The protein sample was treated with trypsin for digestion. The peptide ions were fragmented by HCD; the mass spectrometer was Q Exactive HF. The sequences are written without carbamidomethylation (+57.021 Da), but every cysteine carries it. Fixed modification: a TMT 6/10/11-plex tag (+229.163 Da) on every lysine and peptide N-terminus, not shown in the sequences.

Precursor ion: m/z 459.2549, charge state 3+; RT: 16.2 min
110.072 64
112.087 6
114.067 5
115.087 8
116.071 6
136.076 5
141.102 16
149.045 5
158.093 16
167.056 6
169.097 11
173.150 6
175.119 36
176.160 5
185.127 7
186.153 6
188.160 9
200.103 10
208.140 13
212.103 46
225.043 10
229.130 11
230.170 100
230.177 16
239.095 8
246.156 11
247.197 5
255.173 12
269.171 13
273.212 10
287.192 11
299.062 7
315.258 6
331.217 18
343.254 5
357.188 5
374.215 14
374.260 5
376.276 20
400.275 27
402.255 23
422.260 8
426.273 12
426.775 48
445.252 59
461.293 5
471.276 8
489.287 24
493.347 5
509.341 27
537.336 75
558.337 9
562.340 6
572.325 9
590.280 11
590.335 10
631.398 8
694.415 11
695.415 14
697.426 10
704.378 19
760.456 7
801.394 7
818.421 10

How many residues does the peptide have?
Its length is 11 residues.

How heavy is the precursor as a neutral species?
1374.743 Da, the result of (m/z minus 1.00728) times 3.

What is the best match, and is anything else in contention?
TASTNNIAQAR - very strong

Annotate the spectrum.
175.12  y(1) +R
246.16  y(2) +A
374.22  y(3) +Q
445.25  y(4) +A
558.34  y(5) +I
331.22  b(1) +T
402.26  b(2) +A
489.29  b(3) +S
590.34  b(4) +T
704.38  b(5) +N
818.42  b(6) +N
158.09  y(1)-NH3
229.13  y(2)-NH3
357.19  y(3)-NH3
471.28  b(3)-H2O
572.33  b(4)-H2O
801.39  b(6)-NH3
374.26  a(2)
461.29  a(3)
562.34  a(4)
112.09  immonium R-NH3
230.17  tag ion